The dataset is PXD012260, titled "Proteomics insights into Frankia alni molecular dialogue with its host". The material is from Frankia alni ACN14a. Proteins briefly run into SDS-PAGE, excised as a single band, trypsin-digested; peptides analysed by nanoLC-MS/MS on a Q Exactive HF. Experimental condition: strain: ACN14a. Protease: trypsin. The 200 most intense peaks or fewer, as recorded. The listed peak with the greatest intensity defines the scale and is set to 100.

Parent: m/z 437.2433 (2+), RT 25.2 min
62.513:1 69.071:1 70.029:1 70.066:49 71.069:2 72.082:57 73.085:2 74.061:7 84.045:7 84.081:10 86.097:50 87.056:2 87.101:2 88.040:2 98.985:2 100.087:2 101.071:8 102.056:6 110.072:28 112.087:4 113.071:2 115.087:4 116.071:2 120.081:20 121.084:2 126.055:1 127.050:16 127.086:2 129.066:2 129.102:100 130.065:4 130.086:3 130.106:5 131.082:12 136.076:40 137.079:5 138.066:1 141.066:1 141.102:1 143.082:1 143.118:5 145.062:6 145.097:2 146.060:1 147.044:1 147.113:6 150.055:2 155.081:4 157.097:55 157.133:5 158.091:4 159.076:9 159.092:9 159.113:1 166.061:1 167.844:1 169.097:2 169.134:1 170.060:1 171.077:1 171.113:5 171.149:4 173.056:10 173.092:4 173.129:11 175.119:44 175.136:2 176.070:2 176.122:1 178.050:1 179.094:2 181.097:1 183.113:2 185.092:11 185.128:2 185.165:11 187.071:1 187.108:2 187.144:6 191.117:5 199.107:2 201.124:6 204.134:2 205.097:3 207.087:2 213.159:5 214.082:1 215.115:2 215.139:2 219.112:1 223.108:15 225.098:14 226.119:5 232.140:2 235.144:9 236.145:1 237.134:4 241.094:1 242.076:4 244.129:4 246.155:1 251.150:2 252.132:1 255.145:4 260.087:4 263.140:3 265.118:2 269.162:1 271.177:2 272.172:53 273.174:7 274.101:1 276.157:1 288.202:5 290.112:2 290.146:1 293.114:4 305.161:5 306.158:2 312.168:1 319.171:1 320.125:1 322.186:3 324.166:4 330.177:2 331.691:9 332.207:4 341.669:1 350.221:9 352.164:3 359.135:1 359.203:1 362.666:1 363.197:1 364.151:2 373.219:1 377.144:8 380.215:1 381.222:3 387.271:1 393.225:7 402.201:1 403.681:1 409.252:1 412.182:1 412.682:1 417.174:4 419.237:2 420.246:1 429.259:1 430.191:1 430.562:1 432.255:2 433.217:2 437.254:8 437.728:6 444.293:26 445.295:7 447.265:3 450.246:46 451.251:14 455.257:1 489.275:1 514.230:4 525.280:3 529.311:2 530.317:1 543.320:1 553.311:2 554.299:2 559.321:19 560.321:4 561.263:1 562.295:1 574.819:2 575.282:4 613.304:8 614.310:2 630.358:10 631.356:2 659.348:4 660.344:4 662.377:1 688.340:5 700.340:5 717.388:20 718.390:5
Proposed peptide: GVSADGVIR - 0.99
Monoisotopic mass: 872.4716 Da
Share of listed intensity explained: 36%
Backbone bonds with an ion: 7 of 8
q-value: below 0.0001
From protein: Segregation and condensation protein B (FRAAL2250, Q0RNI9)
Residues: 165-173
Organism: Frankia alni
Precursor neutral mass: 872.472 Da
Ion assignments:
mz,ion
175.119,y1
288.202,y2
387.271,y3
444.293,y4
559.321,y5
630.358,y6
717.388,y7
157.097,b2
244.129,b3
430.191,b5
158.091,y1-17
271.177,y2-17
226.119,b3-18
412.182,b5-18
129.102,a2
402.201,a5
274.101,internal SAD
72.082,immonium V
86.097,immonium L/I
88.040,immonium D
112.087,immonium R-17
73.085,immonium V iso1
87.101,immonium L/I iso1
130.106,a2 iso1
176.122,y1 iso1
445.295,y4 iso1
560.321,y5 iso1
718.390,y7 iso1